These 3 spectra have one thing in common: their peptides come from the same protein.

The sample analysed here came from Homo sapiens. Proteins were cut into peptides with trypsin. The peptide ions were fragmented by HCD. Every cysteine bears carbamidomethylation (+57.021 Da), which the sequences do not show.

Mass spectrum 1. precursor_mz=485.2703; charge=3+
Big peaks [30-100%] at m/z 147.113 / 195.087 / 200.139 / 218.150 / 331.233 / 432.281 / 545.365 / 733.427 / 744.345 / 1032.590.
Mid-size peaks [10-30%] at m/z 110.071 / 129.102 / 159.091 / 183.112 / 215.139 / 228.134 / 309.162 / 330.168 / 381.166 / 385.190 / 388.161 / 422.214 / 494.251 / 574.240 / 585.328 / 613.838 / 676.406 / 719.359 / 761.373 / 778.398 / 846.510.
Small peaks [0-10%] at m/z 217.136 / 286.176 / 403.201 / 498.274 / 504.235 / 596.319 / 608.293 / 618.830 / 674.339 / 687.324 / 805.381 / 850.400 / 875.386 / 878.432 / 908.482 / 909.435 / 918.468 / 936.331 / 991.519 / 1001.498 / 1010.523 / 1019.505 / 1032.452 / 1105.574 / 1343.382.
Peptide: NLGHWLGMITLAK - 99%
Fragment ions:
| m/z | ion |
|---|---|
| 147.113 | y1 |
| 218.150 | y2 |
| 331.233 | y3 |
| 432.281 | y4 |
| 545.365 | y5 |
| 676.406 | y6 |
| 733.427 | y7 |
| 846.510 | y8 |
| 1032.590 | y9 |
| 585.328 | y10++ |
| 613.838 | y11++ |
| 228.134 | b2 |
| 422.214 | b4 |
| 608.293 | b5 |
| 778.398 | b7 |
| 909.435 | b8 |
| 618.830 | b11++ |
| 129.102 | y1-H2O |
| 761.373 | b7-NH3 |
| 200.139 | a2 |
| 195.087 | internal-GH |
| 215.139 | internal-IT |
| 286.176 | internal-TLA |
| 381.166 | internal-GHW |
| 403.201 | internal-GMIT |
| 494.251 | internal-LGHW |
| 110.071 | H immonium |
| 159.091 | W immonium |

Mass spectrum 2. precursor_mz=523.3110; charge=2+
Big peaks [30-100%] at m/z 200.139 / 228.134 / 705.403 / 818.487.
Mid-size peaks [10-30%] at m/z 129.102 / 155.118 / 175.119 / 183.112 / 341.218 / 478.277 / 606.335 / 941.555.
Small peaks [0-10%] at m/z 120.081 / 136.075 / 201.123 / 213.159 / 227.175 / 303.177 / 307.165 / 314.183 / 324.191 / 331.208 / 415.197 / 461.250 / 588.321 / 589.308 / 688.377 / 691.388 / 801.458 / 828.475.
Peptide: NIIVQFGVR - 99%
Fragment ions:
| m/z | ion |
|---|---|
| 175.119 | y1 |
| 331.208 | y3 |
| 478.277 | y4 |
| 606.335 | y5 |
| 705.403 | y6 |
| 818.487 | y7 |
| 228.134 | b2 |
| 341.218 | b3 |
| 314.183 | y3-NH3 |
| 461.250 | y4-NH3 |
| 589.308 | y5-NH3 |
| 688.377 | y6-NH3 |
| 801.458 | y7-NH3 |
| 324.191 | b3-NH3 |
| 200.139 | a2 |
| 213.159 | internal-IV |
| 227.175 | internal-II |
| 120.081 | F immonium |

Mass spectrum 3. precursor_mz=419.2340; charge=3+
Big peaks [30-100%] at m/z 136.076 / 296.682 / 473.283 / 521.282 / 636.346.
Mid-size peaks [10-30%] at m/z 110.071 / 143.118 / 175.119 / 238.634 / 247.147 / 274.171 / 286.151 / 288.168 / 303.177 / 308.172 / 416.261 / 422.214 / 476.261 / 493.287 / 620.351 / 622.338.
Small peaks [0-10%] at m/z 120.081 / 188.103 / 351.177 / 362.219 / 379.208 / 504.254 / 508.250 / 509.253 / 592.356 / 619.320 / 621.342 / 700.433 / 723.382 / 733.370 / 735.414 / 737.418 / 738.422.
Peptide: GLHNVVYGIQR - 99%
Fragment ions:
| m/z | ion |
|---|---|
| 175.119 | y1 |
| 303.177 | y2 |
| 416.261 | y3 |
| 473.283 | y4 |
| 636.346 | y5 |
| 735.414 | y6 |
| 308.172 | b3 |
| 422.214 | b4 |
| 521.282 | b5 |
| 620.351 | b6 |
| 286.151 | y2-NH3 |
| 619.320 | y5-NH3 |
| 504.254 | b5-NH3 |
| 143.118 | a2 |
| 493.287 | a5 |
| 592.356 | a6 |
| 351.177 | internal-HNV |
| 110.071 | H immonium |
| 136.076 | Y immonium |

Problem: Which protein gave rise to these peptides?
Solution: CCR4-NOT transcription complex subunit 1 (CNOT1, A5YKK6).